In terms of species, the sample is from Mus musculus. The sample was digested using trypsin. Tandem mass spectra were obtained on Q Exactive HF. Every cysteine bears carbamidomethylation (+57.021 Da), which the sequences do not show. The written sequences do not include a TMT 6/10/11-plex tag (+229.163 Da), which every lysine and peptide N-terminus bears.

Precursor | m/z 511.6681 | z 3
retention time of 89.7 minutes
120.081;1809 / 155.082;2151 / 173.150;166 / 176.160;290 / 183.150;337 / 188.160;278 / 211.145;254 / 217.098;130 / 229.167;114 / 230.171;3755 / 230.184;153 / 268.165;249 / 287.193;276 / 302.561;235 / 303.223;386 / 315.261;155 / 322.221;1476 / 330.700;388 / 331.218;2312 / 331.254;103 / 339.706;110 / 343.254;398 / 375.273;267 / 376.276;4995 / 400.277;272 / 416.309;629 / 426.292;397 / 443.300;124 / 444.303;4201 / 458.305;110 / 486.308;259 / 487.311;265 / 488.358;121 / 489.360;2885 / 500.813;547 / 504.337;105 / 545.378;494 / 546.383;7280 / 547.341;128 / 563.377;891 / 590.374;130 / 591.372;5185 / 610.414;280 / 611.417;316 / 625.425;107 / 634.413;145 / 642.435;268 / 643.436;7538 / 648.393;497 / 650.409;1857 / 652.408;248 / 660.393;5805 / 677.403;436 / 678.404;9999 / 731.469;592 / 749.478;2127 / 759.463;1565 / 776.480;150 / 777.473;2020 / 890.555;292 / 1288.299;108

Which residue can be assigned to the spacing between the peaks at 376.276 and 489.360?
Gap: 113.084 | Match: leucine or isoleucine (L/I) | Residue mass: 113.084

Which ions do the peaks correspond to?
- y1 +K, 376.28
- y2 +L, 489.36
- y3 +G, 546.38
- y4 +P, 643.44
- y4++, 322.22
- b1 +T, 331.22
- b2 +L, 444.30
- b3 +F, 591.37
- b4 +S, 678.40
- b5 +V, 777.47
- b6 +L, 890.56
- y4-H2O, 625.43
- b2-H2O, 426.29
- b4-H2O, 660.39
- b5-H2O, 759.46
- a1, 303.22
- a2, 416.31
- a3, 563.38
- a4, 650.41
- a5, 749.48
- internal-PG, 155.08
- internal-LP-CO, 183.15
- internal-LP, 211.15
- internal-LPG, 268.17
- imm. F, 120.08
- tag ion, 230.17

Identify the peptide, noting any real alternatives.
TLFSVLPGLK (confidence 0.99)